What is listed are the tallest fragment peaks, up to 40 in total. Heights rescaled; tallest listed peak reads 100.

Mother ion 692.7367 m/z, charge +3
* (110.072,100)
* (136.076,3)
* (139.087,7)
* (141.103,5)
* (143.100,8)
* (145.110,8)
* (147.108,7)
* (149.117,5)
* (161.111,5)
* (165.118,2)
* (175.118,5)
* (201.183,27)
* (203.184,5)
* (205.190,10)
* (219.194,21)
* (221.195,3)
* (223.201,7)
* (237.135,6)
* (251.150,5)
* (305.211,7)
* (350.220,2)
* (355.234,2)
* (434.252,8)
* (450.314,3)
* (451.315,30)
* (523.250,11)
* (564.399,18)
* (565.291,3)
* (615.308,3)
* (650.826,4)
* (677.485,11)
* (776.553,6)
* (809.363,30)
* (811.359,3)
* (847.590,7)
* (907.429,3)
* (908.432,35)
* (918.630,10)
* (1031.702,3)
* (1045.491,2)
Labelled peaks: {"immonium H": 110.072, "int(VH)": 237.135, "int(HL)": 251.150, "cleaved tag": 305.211, "int(VHL)": 350.220, "int(LAAV)": 355.234, "b1": 434.252, "y1": 451.315, "b6(2+)": 523.250, "y2": 564.399, "b2": 565.291, "b8(2+)": 615.308, "b9(2+)": 650.826, "y3": 677.485, "y4": 776.553, "b4": 809.363, "y5": 847.590, "b5": 908.432, "y6": 918.630, "y7": 1031.702, "b6": 1045.491}
Top candidate: [iTRAQ8plex]-EMEDVHLAAVILK[iTRAQ8plex] (0.99)
Modified residues: an iTRAQ 8-plex tag on the N-terminus and an iTRAQ 8-plex tag on K13
Monoisotopic mass: 2075.1910 Da
Precursor mass error: -1.3 ppm
Matched intensity: 69%
Neutral mass: 2075.188 Da

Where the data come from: The specimen is from Acanthochromis polyacanthus. Sample conditions: material: whole brain; time: juvenile, 5 weeks old; extract: protein, tryptic peptides, SCX fractionated; mixed channels: control and elevated CO2 (short-term, long-term, inter-generational) for sensitive and tolerant parental phenotypes. Proteins were digested with trypsin. MS/MS acquired on Q Exactive HF.